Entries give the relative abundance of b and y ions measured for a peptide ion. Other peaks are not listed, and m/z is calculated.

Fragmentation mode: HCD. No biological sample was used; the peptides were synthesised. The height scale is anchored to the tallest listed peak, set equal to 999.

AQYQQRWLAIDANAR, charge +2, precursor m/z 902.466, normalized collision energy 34
<pre>
175.119 ... 229 [y1]
200.103 ... 265 [b2]
246.156 ... 25 [y2]
360.199 ... 32 [y3]
363.166 ... 41 [b3]
431.236 ... 999 [y4]
546.263 ... 125 [y5]
657.357 ... 26 [y11++]
659.347 ... 95 [y6]
730.384 ... 185 [y7]
775.385 ... 101 [b6]
802.918 ... 32 [y13++]
843.468 ... 155 [y8]
961.464 ... 42 [b7]
1029.548 ... 240 [y9]
1074.548 ... 72 [b8]
1145.585 ... 87 [b9]
1258.669 ... 75 [b10]
1373.696 ... 483 [b11]
</pre>

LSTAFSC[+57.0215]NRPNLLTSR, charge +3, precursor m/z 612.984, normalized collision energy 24
<pre>
175.119 ... 8 [y1]
201.123 ... 170 [b2]
302.171 ... 19 [b3]
363.199 ... 7 [y3]
373.208 ... 51 [b4]
476.283 ... 6 [y4]
478.785 ... 25 [y8++]
520.277 ... 29 [b5]
535.807 ... 56 [y9++]
607.309 ... 196 [b6]
615.822 ... 175 [y10++]
659.338 ... 684 [y11++]
732.872 ... 999 [y12++]
768.391 ... 539 [y13++]
800.462 ... 33 [y7]
818.915 ... 754 [y14++]
862.431 ... 463 [y15++]
</pre>

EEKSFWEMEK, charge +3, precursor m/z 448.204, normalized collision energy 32
<pre>
147.113 ... 999 [y1]
204.102 ... 15 [y3++]
259.092 ... 11 [b2]
276.155 ... 435 [y2]
361.663 ... 16 [y5++]
407.196 ... 724 [y3]
474.219 ... 37 [b4]
536.238 ... 872 [y4]
542.760 ... 25 [y8++]
621.288 ... 35 [b5]
722.318 ... 261 [y5]
956.418 ... 47 [y7]
</pre>

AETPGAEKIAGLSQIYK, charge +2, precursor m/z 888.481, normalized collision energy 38
<pre>
147.113 ... 424 [y1]
201.087 ... 999 [b2]
302.135 ... 209 [b3]
310.176 ... 836 [y2]
423.260 ... 191 [y3]
456.209 ... 111 [b5]
527.246 ... 18 [b6]
551.319 ... 100 [y4]
638.351 ... 218 [y5]
656.289 ... 53 [b7]
689.390 ... 29 [y13++]
737.917 ... 226 [y14++]
751.435 ... 66 [y6]
788.441 ... 68 [y15++]
808.456 ... 345 [y7]
879.493 ... 587 [y8]
897.468 ... 93 [b9]
968.505 ... 32 [b10]
992.578 ... 265 [y9]
1025.526 ... 66 [b11]
1120.672 ... 185 [y10]
1225.642 ... 22 [b13]
1249.715 ... 115 [y11]
1353.701 ... 32 [b14]
1377.774 ... 68 [y13]
1474.826 ... 90 [y14]
</pre>

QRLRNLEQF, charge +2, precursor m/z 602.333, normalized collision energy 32
<pre>
166.086 ... 594 [y1]
277.680 ... 67 [b4++]
285.167 ... 118 [b2]
294.145 ... 210 [y2]
334.701 ... 238 [b5++]
391.243 ... 110 [b6++]
455.764 ... 999 [b7++]
519.794 ... 896 [b8++]
554.352 ... 120 [b4]
919.500 ... 349 [y7]
</pre>

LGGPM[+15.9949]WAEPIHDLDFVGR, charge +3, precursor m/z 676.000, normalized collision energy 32
<pre>
171.113 ... 203 [b2]
175.119 ... 155 [y1]
228.134 ... 181 [b3]
232.140 ... 73 [y2]
325.187 ... 56 [b4]
331.209 ... 67 [y3]
478.277 ... 346 [y4]
479.741 ... 999 [y8++]
536.283 ... 112 [y9++]
584.809 ... 907 [y10++]
593.304 ... 304 [y5]
649.330 ... 249 [y11++]
658.302 ... 73 [b6]
684.849 ... 570 [y12++]
706.388 ... 313 [y6]
777.889 ... 936 [y13++]
821.415 ... 725 [y7]
851.406 ... 251 [y14++]
858.381 ... 72 [b8]
956.954 ... 247 [y17++]
958.474 ... 479 [y8]
1071.558 ... 249 [y9]
1168.611 ... 389 [y10]
1297.654 ... 78 [y11]
</pre>

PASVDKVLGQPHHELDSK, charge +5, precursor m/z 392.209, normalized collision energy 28
<pre>
147.113 ... 217 [y1]
169.097 ... 281 [b2]
234.145 ... 999 [y2]
256.129 ... 179 [b3]
321.495 ... 161 [y8+++]
349.172 ... 299 [y3]
355.198 ... 123 [b4]
364.682 ... 94 [y6++]
405.740 ... 107 [b8++]
420.883 ... 41 [y11+++]
433.212 ... 226 [y7++]
434.250 ... 49 [b9++]
456.246 ... 128 [b13+++]
462.256 ... 131 [y4]
470.225 ... 303 [b5]
481.738 ... 749 [y8++]
496.604 ... 33 [y13+++]
499.260 ... 191 [b14+++]
534.946 ... 35 [y14+++]
567.969 ... 71 [y15+++]
574.278 ... 383 [y10++]
575.297 ... 62 [b16+++]
591.298 ... 151 [y5]
596.979 ... 107 [y16+++]
598.320 ... 136 [b6]
615.336 ... 70 [b12++]
630.820 ... 174 [y11++]
680.354 ... 82 [y12++]
697.388 ... 33 [b7]
728.357 ... 243 [y6]
744.402 ... 23 [y13++]
865.416 ... 51 [y7]
962.469 ... 95 [y8]
995.552 ... 29 [b10]
</pre>